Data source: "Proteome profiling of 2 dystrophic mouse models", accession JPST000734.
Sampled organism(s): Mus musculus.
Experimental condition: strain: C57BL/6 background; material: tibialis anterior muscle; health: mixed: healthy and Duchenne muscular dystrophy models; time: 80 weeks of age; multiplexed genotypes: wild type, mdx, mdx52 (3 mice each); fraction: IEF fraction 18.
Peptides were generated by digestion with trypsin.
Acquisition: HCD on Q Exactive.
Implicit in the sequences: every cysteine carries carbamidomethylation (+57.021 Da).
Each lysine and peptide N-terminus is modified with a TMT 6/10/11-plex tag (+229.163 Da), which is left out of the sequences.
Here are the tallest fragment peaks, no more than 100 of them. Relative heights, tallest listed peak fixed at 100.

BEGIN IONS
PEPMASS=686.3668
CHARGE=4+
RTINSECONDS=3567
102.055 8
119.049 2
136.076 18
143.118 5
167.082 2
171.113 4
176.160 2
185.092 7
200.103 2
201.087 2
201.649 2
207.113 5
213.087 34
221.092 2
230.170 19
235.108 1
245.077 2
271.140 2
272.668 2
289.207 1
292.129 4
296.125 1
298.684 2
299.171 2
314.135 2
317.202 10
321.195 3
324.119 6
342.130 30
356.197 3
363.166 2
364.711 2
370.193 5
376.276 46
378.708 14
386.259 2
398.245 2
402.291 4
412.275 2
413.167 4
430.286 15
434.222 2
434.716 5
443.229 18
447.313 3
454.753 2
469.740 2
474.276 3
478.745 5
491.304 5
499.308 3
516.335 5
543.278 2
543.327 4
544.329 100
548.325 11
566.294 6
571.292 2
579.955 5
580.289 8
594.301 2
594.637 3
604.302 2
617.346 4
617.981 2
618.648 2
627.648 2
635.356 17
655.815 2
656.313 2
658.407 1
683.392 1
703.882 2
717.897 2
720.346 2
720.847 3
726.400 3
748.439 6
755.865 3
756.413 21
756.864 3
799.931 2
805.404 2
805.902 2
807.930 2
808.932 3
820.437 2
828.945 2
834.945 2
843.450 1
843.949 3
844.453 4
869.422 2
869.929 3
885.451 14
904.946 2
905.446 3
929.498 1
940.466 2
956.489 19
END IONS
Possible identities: no confident match
Neutral mass: 2741.438 Da